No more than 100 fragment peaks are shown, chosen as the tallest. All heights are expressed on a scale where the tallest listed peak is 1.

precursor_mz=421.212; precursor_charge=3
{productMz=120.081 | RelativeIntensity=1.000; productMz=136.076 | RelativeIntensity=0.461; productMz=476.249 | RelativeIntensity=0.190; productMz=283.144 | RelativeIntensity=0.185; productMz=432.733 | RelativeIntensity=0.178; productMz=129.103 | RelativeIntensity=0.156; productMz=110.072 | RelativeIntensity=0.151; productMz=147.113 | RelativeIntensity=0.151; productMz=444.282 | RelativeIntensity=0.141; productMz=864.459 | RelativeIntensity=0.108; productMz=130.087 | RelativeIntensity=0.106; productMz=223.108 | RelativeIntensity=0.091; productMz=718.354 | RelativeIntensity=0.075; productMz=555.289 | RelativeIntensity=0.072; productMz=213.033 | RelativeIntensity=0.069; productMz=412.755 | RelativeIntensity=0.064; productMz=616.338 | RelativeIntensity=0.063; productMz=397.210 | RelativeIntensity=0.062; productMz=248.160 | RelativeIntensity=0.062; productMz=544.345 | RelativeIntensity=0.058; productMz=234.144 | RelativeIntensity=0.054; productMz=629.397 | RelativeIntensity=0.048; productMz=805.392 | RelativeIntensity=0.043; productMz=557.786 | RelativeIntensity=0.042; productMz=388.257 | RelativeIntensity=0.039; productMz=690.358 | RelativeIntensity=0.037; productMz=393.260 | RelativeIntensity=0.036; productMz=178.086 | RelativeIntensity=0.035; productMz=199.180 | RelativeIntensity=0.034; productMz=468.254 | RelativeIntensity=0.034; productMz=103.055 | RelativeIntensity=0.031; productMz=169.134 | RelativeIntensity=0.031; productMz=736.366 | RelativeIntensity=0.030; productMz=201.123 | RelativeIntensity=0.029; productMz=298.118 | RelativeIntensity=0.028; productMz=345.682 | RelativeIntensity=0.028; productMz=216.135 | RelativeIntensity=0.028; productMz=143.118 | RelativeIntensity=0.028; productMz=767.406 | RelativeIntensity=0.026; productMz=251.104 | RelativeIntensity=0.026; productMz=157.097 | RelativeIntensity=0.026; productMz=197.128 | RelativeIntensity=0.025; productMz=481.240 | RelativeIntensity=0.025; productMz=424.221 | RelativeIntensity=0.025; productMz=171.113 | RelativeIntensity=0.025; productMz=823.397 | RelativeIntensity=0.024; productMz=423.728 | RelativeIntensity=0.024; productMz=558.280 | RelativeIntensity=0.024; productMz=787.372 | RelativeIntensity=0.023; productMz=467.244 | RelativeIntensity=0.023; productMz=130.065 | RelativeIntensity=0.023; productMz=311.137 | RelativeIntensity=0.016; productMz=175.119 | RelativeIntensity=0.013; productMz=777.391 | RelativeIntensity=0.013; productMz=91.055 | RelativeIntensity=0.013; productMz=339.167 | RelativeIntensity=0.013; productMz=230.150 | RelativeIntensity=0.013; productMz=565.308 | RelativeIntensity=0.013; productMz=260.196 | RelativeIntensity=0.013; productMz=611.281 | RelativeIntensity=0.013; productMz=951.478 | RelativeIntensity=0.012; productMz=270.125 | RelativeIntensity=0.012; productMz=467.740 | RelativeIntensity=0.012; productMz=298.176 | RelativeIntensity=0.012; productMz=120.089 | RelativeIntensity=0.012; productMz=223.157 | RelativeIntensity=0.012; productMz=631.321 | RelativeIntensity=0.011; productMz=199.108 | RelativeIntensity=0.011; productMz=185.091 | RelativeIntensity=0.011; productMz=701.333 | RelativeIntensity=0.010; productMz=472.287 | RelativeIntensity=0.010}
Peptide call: FYSPVRDYSK (prob. 99%)
Molecular formula: C59H84N14O17
Monoisotopic mass: 1260.6139 Da
Cleavages seen: 7 of 9
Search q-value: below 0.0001
From protein: GEO09626p1 (ND-MLRQ, Q8SYJ2)
Location: 64-73
Species: Drosophila melanogaster
Matched peaks:
| m/z | ion |
|---|---|
| 147.113 | y1+ |
| 234.144 | y2+ |
| 397.210 | y3+ |
| 199.108 | y3++ |
| 767.406 | y6+ |
| 864.459 | y7+ |
| 432.733 | y7++ |
| 476.249 | y8++ |
| 557.786 | y9++ |
| 311.137 | b2+ |
| 129.103 | y1-H2O+ |
| 130.087 | y1-NH3+ |
| 216.135 | y2-H2O+ |
| 423.728 | y7-H2O++ |
| 424.221 | y7-NH3++ |
| 467.244 | y8-H2O++ |
| 467.740 | y8-NH3++ |
| 283.144 | a2+ |
| 157.097 | SP-CO internal |
| 169.134 | PV-CO internal |
| 185.091 | SP internal |
| 197.128 | PV internal |
| 223.108 | YS-CO internal |
| 251.104 | YS internal |
| 468.254 | PVRD internal |
| 631.321 | PVRDY internal |
| 718.354 | PVRDYS internal |
| 120.081 | immonium F |
| 136.076 | immonium Y |

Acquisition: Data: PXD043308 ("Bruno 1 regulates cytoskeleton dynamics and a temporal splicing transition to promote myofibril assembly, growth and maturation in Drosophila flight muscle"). Species of origin: Drosophila melanogaster. The sample: material: flight muscle. Proteins were cut into peptides with trypsin. Data were collected with HCD fragmentation on Q Exactive HF.